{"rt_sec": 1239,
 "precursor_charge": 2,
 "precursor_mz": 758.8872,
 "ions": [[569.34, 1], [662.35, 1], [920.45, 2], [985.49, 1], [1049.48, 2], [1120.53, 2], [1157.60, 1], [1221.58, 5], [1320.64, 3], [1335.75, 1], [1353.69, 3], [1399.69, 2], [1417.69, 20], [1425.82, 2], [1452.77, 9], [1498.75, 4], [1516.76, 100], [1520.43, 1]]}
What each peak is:
y6 662.35
y8 +EE 920.45
y9 +E 1049.48
y10 +A 1120.53
y11 +T 1221.58
y12 +V 1320.64
y13 +P 1417.69
y9-CH4SO 985.49
y13-CH4SO 1353.69
y13-H2O 1399.69
prec 1516.76
Assignment: VPVTAEEEM(+15.99)ALSPK (confidence 0.99)
Mods: oxidation on M9; Precursor error: +7.1 ppm; Intensity explained: 88%; Bond coverage: 7 of 13; Measured neutral mass: 1515.760 Da; Residues whose order the peaks leave open: M9-K14

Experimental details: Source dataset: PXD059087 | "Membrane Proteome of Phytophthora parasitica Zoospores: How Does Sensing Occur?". The sample analysed here came from Phytophthora nicotianae. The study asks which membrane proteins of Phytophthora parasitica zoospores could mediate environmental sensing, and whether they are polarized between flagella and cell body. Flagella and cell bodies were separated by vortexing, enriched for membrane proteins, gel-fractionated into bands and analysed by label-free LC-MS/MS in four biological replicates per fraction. Conditions of this sample: material: zoospore flagella membrane fraction; time: zoospore stage; medium: V8 liquid medium, then 2% water agar for 7 days, zoospores released in water; extract: membrane-enriched (Mem-PER), SDS-PAGE gel band in-gel tryptic digest. Proteolysis was carried out with trypsin. The mass spectrometer used for acquisition was timsTOF Pro.